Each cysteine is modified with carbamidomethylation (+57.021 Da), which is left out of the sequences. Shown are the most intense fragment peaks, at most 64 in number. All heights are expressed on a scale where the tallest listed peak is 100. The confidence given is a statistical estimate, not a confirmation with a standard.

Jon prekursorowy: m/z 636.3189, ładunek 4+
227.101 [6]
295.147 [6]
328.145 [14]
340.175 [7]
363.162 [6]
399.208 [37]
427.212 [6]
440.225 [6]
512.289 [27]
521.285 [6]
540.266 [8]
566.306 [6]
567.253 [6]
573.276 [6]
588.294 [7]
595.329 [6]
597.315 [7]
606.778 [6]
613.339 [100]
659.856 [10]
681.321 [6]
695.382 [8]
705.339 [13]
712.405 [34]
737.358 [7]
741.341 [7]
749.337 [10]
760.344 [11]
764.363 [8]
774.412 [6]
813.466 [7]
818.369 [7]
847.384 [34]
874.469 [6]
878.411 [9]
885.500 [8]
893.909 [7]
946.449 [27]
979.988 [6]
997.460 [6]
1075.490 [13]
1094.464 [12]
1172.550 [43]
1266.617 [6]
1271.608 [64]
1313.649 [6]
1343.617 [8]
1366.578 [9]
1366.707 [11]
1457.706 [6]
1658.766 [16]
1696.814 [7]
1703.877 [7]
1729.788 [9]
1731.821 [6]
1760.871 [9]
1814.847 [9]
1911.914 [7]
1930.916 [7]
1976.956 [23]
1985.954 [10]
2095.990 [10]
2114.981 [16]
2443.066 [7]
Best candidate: AMLLHTDGAHERPGGDATVTISHR, 90%
Elemental formula: C106H172N36O35S
Calculated mass: 2541.2507 Da
Precursor error: -1.6 ppm
Cleavages seen: 11 of 23
Protein's organism: Mus musculus
Precursor neutral mass: 2541.246 Da
Residues the ladder does not order: A1-L4, T6-D7, A9-E11, R12-D16, S22-R24
Annotation:
613.339  y5
399.208  y3
712.405  y6
512.289  y4
1976.956  y19
1658.766  b16
705.339  y20^3
1366.707  y13
2095.990  y20-H2O
1760.871  y17
1729.788  b17
764.363  b7-H2O
695.382  y6-NH3
1703.877  y16
1911.914  b19-H2O
813.466  y7
566.306  b5
295.147  y2-NH3
440.225  ERPG internal
979.988  y19-H2O^2
595.329  y5-H2O

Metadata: Sample organism: Mus musculus. Experimental condition: material: sperm from caudal epididymis; time: 8 weeks old; multiplexed genotypes: Tmem232 knockout and wild type. The protease used was trypsin. Data were collected on timsTOF Pro. Fragments with a clear isotope pattern were recalculated as singly charged ions.